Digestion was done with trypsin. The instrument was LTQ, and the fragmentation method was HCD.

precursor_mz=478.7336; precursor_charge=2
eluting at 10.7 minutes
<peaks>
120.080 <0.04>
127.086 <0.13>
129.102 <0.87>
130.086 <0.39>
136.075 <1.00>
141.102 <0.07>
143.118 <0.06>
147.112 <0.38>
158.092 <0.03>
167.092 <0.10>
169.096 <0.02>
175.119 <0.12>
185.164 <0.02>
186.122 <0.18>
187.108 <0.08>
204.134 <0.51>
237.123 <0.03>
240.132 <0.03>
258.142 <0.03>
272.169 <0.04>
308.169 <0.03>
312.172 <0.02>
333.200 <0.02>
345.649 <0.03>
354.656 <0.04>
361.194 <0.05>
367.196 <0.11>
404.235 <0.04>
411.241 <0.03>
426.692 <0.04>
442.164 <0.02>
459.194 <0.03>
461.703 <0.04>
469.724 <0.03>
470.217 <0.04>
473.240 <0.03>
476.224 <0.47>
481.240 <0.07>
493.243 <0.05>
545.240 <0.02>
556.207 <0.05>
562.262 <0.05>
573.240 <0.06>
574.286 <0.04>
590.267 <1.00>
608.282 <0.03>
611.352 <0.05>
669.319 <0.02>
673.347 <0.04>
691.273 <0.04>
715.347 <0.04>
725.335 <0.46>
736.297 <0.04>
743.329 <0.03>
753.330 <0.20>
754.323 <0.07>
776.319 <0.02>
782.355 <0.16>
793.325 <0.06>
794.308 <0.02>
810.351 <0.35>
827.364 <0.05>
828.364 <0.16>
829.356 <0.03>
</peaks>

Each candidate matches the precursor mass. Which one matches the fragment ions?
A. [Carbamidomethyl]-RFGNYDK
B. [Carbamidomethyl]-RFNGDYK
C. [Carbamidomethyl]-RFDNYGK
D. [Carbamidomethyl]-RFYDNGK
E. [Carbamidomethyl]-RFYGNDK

Answer: C
Matched b and y ions: 4 for A, 4 for B, 10 for C, 6 for D and 4 for E.

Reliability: high
Marked peaks: 136.075 -> Y immonium, 590.267 -> b4, 129.102 -> y1-H2O, 204.134 -> y2, 476.224 -> b3, 725.335 -> a5, 130.086 -> y1-NH3, 147.112 -> y1, 810.351 -> b6, 753.330 -> b5, 186.122 -> y2-H2O, 782.355 -> a6, 367.196 -> y3, 187.108 -> y2-NH3, 481.240 -> y4, 573.240 -> b4-NH3, 793.325 -> b6-NH3, 361.194 -> b2, 470.217 -> prec-NH3^2, 736.297 -> b5-NH3, 120.080 -> F immonium, 469.724 -> prec-H2O^2, 743.329 -> y6, 459.194 -> b3-NH3, 333.200 -> a2